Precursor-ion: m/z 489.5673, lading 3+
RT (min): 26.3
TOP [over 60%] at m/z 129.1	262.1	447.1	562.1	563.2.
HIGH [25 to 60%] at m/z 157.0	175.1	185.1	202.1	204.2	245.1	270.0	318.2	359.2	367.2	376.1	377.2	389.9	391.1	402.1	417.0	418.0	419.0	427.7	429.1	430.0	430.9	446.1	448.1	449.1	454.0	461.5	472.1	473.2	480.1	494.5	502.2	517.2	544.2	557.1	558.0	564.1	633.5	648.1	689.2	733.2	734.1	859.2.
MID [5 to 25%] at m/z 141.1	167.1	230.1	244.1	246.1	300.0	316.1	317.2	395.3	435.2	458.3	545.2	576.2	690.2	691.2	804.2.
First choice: none found

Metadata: Source organism: Plasmodium berghei ANKA. Recorded for this sample: strain: ANKA; material: purified gametocytes; extract: co-immunoprecipitation, on-bead trypsin digest. The proteins had been digested by trypsin. Acquired on Orbitrap Fusion Lumos. Expect fragment mass errors of up to 0.5 m/z.